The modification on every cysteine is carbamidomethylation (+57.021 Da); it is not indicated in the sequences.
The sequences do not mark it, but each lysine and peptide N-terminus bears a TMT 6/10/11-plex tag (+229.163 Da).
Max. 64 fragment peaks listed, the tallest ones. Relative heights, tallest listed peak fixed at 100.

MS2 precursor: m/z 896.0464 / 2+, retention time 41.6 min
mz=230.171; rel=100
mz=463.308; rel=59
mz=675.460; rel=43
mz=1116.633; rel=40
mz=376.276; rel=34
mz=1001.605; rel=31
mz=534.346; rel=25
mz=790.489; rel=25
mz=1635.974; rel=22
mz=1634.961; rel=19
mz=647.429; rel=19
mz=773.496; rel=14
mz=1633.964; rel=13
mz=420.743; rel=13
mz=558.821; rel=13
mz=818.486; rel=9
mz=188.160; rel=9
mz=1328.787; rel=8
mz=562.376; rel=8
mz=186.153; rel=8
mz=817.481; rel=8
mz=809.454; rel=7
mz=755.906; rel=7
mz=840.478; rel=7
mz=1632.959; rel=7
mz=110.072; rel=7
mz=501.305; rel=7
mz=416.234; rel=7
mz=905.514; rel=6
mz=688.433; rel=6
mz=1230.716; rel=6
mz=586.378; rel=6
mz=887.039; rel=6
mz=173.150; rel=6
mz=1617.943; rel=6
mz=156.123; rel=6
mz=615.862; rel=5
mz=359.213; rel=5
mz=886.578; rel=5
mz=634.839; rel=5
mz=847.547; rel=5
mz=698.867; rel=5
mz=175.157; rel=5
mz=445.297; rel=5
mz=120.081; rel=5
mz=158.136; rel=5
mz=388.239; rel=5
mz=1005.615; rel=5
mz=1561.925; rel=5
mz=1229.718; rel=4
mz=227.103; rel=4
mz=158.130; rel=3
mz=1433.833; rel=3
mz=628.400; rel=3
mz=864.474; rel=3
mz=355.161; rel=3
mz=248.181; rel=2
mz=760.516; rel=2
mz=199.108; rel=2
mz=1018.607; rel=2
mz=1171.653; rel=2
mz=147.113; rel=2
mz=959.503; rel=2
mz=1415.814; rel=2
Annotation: 230.171 [cleaved tag]; 463.308 [y2]; 675.460 [y4]; 1116.633 [b6]; 376.276 [y1]; 1001.605 [b5]; 790.489 [y5]; 773.496 [b3]; 558.821 [b6(2+)]; 1328.787 [b8]; 562.376 [y3]; 501.305 [b5(2+)]; 416.234 [b2]; 905.514 [y6]; 688.433 [y8(2+)]; 1230.716 [b7+i]; 586.378 [internal KLD]; 887.039 [p-18(2+)]; 886.578 [b4]; 445.297 [y2-18]; 388.239 [a2]; 1229.718 [b7]; 1018.607 [y7]; 1415.814 [b9]
Candidate: GEKLDDLVSK [very high]
Chemical formula: C71[13C]12H142N15[15N]3O24 | Calculated monoisotopic mass: 1790.0758 Da | Mass error: +1.4 ppm | Protein: Synaptobrevin homolog YKT6 (Ykt6, Q9CQW1) | Position in protein: 164-173 | Neutral mass: 1790.078 Da

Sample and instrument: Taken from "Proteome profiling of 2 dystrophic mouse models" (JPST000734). Organism(s): Mus musculus. The sample: strain: C57BL/6 background; material: tibialis anterior muscle; health: mixed: healthy and Duchenne muscular dystrophy models; time: 16 weeks of age; multiplexed genotypes: wild type, mdx, mdx52 (3 mice each); fraction: IEF fraction 50. Cleavage enzyme: trypsin. Instrument and fragmentation method: Q Exactive, HCD.